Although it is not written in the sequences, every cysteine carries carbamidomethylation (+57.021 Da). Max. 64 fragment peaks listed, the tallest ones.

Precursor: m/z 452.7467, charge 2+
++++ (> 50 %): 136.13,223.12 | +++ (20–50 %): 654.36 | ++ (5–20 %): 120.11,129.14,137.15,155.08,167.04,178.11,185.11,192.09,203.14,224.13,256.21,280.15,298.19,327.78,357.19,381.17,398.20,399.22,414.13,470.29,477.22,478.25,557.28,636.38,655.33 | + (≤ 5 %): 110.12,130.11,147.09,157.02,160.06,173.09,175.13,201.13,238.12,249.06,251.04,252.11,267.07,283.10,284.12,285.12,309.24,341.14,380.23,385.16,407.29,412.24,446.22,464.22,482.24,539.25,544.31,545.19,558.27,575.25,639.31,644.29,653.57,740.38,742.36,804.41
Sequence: SYPSLTTK[+8.0142] 99%
Modified residues: a heavy SILAC label on K8 | Theoretical neutral mass: 903.4793 Da | Error: -0.5 ppm | Share of listed intensity explained: 54% | From protein: 116 kDa U5 small nuclear ribonucleoprotein component (EFTUD2, Q15029) | Position in protein: 613-620 | Neutral mass: 903.479 Da
Peak labels: 136.13 is Imm-Y; 155.08 is y1; 223.12 is a2; 238.12 is y2-H2O; 251.04 is b2; 256.21 is y2; 327.78 is y6²⁺; 357.19 is y3; 470.29 is y4; 539.25 is y5-H2O; 557.28 is y5; 558.27 is y5+i; 636.38 is y6-H2O; 654.36 is y6; 655.33 is y6+i

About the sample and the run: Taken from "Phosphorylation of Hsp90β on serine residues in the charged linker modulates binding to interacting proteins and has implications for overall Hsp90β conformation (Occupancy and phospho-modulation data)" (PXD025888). This one is from Homo sapiens. The peptides were measured on Orbitrap Fusion. Fragment tolerance: 0.5 m/z.